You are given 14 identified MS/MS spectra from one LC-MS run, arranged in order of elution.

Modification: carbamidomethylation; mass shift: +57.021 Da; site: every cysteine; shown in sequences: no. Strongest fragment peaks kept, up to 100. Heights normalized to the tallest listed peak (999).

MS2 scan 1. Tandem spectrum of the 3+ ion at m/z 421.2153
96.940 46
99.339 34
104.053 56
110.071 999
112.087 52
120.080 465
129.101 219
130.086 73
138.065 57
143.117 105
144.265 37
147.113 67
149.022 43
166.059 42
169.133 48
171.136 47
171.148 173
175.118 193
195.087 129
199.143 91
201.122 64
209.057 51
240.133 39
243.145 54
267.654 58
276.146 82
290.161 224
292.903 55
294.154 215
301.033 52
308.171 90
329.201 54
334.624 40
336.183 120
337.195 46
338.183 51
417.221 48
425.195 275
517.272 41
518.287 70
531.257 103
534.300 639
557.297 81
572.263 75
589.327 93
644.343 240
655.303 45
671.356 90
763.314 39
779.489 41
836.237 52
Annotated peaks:
y1: 147.113
y4: 518.287
y5: 589.327
b2: 195.087
b3: 294.154
b4: 425.195
b5: 572.263
y1-H2O: 129.101
y1-NH3: 130.086
b3-H2O: 276.146
b6-H2O: 655.303
int. NK: 243.145
imm(M): 104.053
imm(H): 110.071
imm(F): 120.080
First choice: HGVMFTANKEK
How sure: 0.99
Precursor error: -3.5 ppm
Protein's organism: Nitrospira moscoviensis
Residues whose order the peaks leave open: H1-G2, N8-E10

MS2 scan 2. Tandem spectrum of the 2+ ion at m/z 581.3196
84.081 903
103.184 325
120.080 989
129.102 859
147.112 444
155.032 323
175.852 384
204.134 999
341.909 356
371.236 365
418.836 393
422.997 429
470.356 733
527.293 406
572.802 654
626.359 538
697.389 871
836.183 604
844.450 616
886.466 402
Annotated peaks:
y1: 147.112
y2: 204.134
b5: 527.293
b6: 626.359
b7: 697.389
y1-H2O: 129.102
precursor-NH3(2+): 572.802
imm(K-NH3): 84.081
imm(F): 120.080
First choice: RGDVVVAFNGK
How sure: 0.99
Precursor error: -4.8 ppm
Protein's organism: Nitrospira moscoviensis
Residues whose order the peaks leave open: R1-V5, F8-N9

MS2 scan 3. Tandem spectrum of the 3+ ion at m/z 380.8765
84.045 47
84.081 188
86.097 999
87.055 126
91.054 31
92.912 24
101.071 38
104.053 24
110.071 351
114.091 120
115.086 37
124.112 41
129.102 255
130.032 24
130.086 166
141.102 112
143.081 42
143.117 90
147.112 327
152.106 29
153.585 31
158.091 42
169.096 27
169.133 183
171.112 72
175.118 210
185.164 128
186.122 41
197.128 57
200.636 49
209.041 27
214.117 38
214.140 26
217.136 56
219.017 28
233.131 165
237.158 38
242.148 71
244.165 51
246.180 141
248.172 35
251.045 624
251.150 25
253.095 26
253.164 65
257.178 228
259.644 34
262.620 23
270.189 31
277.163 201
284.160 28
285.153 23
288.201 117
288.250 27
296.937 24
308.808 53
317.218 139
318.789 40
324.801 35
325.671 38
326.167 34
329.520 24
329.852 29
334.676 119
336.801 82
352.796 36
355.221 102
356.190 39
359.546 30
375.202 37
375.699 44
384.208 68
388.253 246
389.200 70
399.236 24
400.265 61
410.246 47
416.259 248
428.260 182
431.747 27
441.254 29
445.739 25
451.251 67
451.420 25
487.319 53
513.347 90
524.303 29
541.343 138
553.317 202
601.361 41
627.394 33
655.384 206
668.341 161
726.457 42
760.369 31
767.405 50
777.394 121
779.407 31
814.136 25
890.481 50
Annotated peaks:
y1: 175.118
y2: 288.201
y3: 416.259
y4: 553.317
y4(2+): 277.163
y5: 668.341
y5(2+): 334.676
y6: 767.405
y6(2+): 384.208
y1-NH3: 158.091
y3-NH3: 399.236
y5-H2O(2+): 325.671
y6-NH3(2+): 375.699
y7-H2O(2+): 431.747
b2-CH4SO: 197.128
b5-CH4SO: 524.303
a2: 233.131
precursor-NH3(3+): 375.202
imm(Q-NH3): 84.045
imm(L/I): 86.097
imm(Q): 101.071
imm(M): 104.053
imm(H): 110.071
First choice: M[+15.9949]ILVDHQIR
How sure: 0.99
Precursor error: -3.9 ppm
Protein's organism: Nitrospira moscoviensis
Residues whose order the peaks leave open: M1-L3
Another precursor seems to contribute: LRGTLNVAAVK (3+), giving y1 147.112, y2 246.180, b2 270.189, y3 317.218, y4 388.253, b4 428.260, y5 487.319, b5 541.343, y6 601.361, b6 655.384

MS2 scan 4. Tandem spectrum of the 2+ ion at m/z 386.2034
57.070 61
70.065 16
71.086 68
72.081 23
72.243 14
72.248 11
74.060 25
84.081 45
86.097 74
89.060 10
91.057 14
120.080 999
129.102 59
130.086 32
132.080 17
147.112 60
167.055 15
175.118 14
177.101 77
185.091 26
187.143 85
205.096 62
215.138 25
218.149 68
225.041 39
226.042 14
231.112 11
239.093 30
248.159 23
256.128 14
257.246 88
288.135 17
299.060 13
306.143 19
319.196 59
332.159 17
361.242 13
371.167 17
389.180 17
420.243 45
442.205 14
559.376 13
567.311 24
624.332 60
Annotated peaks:
y1: 147.112
y2: 218.149
y3: 319.196
y4: 420.243
y5: 567.311
y6: 624.332
b2: 205.096
y1-H2O: 129.102
y1-NH3: 130.086
a2: 177.101
int. GFT-H2O: 288.135
int. GFT: 306.143
imm(T): 74.060
imm(K-NH3): 84.081
imm(F): 120.080
First choice: FGFTTAK
How sure: 0.99
Precursor error: -5.2 ppm
Protein's organism: Nitrospira moscoviensis
Residues whose order the peaks leave open: none

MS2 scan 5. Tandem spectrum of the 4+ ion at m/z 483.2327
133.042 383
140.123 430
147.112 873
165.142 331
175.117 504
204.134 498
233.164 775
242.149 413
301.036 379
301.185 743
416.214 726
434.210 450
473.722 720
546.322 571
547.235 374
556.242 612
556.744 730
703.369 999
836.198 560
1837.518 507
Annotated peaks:
y1: 147.112
y2: 204.134
y5: 546.322
b9(2+): 556.242
y4-NH3: 416.214
b8-H2O(2+): 473.722
b9-H2O(2+): 547.235
imm(C(cam)): 133.042
b9(2+) isotope: 556.744
First choice: EDSRPHELM[+15.9949]LCLQTGK
How sure: 0.90
Precursor error: -3.5 ppm
Protein's organism: Nitrospira moscoviensis
Residues whose order the peaks leave open: E1-M9, L10-C11, L12-T14

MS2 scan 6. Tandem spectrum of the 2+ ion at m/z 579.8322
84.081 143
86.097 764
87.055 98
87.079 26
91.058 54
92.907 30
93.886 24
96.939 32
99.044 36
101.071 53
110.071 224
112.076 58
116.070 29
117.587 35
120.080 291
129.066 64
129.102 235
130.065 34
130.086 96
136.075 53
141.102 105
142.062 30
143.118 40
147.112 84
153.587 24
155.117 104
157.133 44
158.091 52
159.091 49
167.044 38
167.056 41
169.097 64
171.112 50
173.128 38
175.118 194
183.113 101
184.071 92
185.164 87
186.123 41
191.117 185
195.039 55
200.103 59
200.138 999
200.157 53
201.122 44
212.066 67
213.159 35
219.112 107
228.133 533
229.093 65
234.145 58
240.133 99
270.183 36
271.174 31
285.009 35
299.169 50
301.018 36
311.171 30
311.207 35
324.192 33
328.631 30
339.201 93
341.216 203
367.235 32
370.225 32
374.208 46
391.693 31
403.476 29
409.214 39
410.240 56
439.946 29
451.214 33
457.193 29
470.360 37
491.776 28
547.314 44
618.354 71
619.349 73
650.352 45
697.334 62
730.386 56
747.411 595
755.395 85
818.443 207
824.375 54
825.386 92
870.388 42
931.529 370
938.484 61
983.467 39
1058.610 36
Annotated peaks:
y1: 175.118
y3: 409.214
y6: 650.352
y7: 747.411
y7(2+): 374.208
y8: 818.443
y9: 931.529
b2: 228.133
b3: 341.216
y1-NH3: 158.091
y7-NH3: 730.386
b3-NH3: 324.192
a1: 87.055
a2: 200.138
int. AP-CO: 141.102
int. AV-CO: 143.118
int. AP: 169.097
int. AV: 171.112
int. APA: 240.133
int. APAA: 311.171
int. PAAV: 339.201
int. PAAVA: 410.240
imm(L/I): 86.097
imm(Y): 136.075
First choice: NILAPAAVAYR
How sure: 0.99
Precursor error: -5.0 ppm
Protein's organism: Nitrospira moscoviensis
Residues whose order the peaks leave open: N1-I2, A6-V8, A9-Y10

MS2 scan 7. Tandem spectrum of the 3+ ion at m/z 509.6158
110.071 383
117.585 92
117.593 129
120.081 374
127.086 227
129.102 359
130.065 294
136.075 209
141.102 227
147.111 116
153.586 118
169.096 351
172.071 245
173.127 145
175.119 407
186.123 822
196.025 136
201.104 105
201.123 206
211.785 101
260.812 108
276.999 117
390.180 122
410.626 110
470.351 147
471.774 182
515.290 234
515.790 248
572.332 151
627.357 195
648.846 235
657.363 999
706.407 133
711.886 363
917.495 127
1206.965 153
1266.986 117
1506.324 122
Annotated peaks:
y1: 175.119
y8(2+): 471.774
y9(2+): 515.290
y12(2+): 657.363
y5-NH3: 627.357
y12-NH3(2+): 648.846
a2: 186.123
y9(2+) isotope: 515.790
First choice: NVGNLSQAVAEIRR
How sure: 0.90
Precursor error: -4.5 ppm
Protein's organism: Nitrospira moscoviensis
Residues whose order the peaks leave open: N1-V2, G3-L5, Q7-R13

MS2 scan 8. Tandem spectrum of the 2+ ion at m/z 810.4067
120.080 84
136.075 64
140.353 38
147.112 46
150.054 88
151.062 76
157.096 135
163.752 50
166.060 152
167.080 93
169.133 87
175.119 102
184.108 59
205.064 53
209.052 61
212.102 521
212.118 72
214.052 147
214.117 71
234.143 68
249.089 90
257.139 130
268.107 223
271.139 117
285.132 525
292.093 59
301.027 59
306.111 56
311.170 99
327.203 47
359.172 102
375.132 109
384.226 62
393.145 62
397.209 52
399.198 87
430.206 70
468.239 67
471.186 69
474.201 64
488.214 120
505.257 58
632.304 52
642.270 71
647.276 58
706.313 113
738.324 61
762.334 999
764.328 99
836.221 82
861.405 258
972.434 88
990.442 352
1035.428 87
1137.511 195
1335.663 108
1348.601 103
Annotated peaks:
y1: 147.112
y2: 234.143
y3: 397.209
y4: 468.239
y12: 1335.663
b2: 285.132
a2: 257.139
imm(F): 120.080
imm(Y): 136.075
First choice: FHPVDNESLLAYSK
How sure: 0.90
Precursor error: -0.2 ppm
Protein's organism: Nitrospira moscoviensis
Residues whose order the peaks leave open: F1-H2, P3-L10
Another precursor seems to contribute: VGNPNFEVPCCAVR (2+), giving b2 157.096, y1 175.119, b3 271.139, y6 762.334, y7 861.405, y8 990.442, y9 1137.511, y11 1348.601

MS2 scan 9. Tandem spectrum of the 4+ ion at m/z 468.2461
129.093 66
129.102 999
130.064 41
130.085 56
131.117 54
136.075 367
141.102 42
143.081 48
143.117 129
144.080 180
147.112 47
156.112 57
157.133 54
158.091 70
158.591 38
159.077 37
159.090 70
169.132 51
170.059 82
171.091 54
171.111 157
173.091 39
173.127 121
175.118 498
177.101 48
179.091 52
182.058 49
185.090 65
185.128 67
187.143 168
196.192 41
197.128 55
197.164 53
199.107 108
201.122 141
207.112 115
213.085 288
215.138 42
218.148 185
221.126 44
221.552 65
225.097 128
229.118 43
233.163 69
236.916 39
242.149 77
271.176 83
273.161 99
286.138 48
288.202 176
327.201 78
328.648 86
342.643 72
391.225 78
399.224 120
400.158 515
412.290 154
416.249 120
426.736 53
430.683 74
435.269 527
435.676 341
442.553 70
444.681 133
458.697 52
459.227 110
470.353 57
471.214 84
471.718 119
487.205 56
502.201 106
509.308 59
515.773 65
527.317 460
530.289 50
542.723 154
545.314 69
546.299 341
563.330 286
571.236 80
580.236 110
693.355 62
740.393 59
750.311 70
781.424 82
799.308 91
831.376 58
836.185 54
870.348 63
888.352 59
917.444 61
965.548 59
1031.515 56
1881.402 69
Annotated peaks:
y2: 218.148
y4: 416.249
y5: 530.289
y6: 693.355
y8: 917.444
y8(2+): 459.227
y9(2+): 515.773
b4: 412.290
b5: 527.317
y2-NH3: 201.122
y4-NH3: 399.224
b3-H2O(2+): 141.102
b5-H2O: 509.308
imm(Y): 136.075
First choice: KLGLDPDTISHYNPTKA
How sure: 0.99
Precursor error: -4.2 ppm
Protein's organism: Nitrospira moscoviensis
Residues whose order the peaks leave open: K1-L4, P6-T8, S10-H11, P14-T15, K16-A17

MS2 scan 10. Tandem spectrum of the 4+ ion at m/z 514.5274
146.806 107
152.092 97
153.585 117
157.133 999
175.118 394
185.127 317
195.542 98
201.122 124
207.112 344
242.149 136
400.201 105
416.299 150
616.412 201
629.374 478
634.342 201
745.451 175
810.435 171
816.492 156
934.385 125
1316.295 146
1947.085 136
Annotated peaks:
y1: 175.118
y3: 416.299
y5: 616.412
y6: 745.451
y7: 816.492
y11(2+): 634.342
b2: 185.127
y14-NH3(2+): 810.435
a2: 157.133
int. SI: 201.122
int. QL: 242.149
First choice: AIAYQQLHDQAAESILKR
How sure: 0.90
Precursor error: -5.0 ppm
Protein's organism: Nitrospira moscoviensis
Residues whose order the peaks leave open: A1-I2, A3-L7, H8-A11, S14-I15, L16-K17

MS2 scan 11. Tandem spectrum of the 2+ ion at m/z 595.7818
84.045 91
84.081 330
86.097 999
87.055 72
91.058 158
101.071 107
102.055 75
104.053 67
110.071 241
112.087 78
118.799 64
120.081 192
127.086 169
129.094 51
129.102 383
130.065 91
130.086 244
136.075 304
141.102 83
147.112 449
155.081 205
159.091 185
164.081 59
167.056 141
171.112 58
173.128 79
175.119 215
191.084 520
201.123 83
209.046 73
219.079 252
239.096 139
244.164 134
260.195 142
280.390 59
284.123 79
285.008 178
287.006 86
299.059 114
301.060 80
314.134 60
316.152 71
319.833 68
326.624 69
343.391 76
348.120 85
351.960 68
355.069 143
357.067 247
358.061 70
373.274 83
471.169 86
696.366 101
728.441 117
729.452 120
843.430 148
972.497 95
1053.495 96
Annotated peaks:
y1: 147.112
y2: 260.195
y3: 373.274
y5: 696.366
y6: 843.430
y7: 972.497
b2: 219.079
b3: 348.120
y1-H2O: 129.102
y1-NH3: 130.086
b2-CH4SO: 155.081
b3-CH4SO: 284.123
a2: 191.084
int. FCY: 471.169
imm(E-H2O): 84.045
imm(K-NH3): 84.081
imm(L/I): 86.097
imm(E): 102.055
imm(M): 104.053
imm(F): 120.081
imm(Y): 136.075
First choice: M[+15.9949]AEFCYLIK
How sure: 0.99
Precursor error: -1.8 ppm
Protein's organism: Nitrospira moscoviensis
Residues whose order the peaks leave open: M1-A2, C5-Y6

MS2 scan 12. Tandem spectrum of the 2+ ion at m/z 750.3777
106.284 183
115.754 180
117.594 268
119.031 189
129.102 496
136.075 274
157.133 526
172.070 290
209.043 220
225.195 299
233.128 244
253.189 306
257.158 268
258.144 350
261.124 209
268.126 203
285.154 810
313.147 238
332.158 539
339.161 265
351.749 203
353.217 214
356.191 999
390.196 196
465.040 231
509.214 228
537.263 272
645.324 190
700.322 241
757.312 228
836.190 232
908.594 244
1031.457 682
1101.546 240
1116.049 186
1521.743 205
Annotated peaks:
y3: 390.196
y4: 537.263
y5: 700.322
b4: 356.191
y1-H2O: 129.102
y2-H2O: 257.158
y2-NH3: 258.144
b4-NH3: 339.161
a2: 157.133
int. LNG: 285.154
int. PYA: 332.158
imm(Y): 136.075
First choice: ALNGLPYAYFDQK
How sure: 0.90
Precursor error: -3.2 ppm
Protein's organism: Nitrospira moscoviensis
Residues whose order the peaks leave open: A1-G4, L5-A8, D11-K13

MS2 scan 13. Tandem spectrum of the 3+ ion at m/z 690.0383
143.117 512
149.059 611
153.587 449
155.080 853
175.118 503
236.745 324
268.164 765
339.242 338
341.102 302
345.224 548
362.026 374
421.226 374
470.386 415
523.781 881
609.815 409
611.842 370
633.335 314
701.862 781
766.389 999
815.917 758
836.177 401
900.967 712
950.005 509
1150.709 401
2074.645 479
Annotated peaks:
y1: 175.118
y3: 345.224
y9(2+): 523.781
y11(2+): 609.815
y13(2+): 701.862
y14(2+): 766.389
y15(2+): 815.917
y17(2+): 900.967
y18(3+): 633.335
b3: 268.164
y7-NH3(2+): 421.226
a2: 143.117
int. PG: 155.080
First choice: AVPGLVEALGDSTLREDVAR
How sure: 0.90
Precursor error: -1.4 ppm
Protein's organism: Nitrospira moscoviensis
Residues whose order the peaks leave open: A1-V2, G4-L5, A8-L9, G10-D11, S12-D17, V18-A19

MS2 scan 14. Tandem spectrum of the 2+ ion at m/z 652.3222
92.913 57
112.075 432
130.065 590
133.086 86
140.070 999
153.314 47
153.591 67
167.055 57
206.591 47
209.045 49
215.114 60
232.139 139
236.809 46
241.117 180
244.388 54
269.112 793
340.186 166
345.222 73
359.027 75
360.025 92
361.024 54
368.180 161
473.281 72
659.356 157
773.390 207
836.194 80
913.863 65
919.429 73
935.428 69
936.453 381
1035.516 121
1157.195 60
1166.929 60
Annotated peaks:
y2: 232.139
y3: 345.222
y4: 473.281
y5: 659.356
y6: 773.390
y7: 936.453
y8: 1035.516
b1: 140.070
b2: 269.112
b3: 368.180
y2-NH3: 215.114
y7-NH3: 919.429
a1: 112.075
a2: 241.117
a3: 340.186
First choice: [+42.0106]-PEVYNWQLGR
How sure: 0.99
Precursor error: -4.5 ppm
Residues whose order the peaks leave open: G9-R10

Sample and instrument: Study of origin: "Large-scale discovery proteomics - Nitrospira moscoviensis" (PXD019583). The sample is from Nitrospira moscoviensis. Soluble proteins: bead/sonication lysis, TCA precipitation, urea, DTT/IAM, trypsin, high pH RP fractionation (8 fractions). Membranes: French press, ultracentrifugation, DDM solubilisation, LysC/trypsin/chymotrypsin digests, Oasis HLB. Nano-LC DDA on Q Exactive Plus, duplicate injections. Sample conditions: run type: fraction series; strain: M-1; genome: NZ_CP011801.1; material: cells; medium: NOB mineral salts medium with nitrite; setting: membrane bioreactor, steady state; extract: soluble protein fraction, high pH reversed-phase fractionated; fraction: high pH fraction 5. Peptides were produced with trypsin as the protease.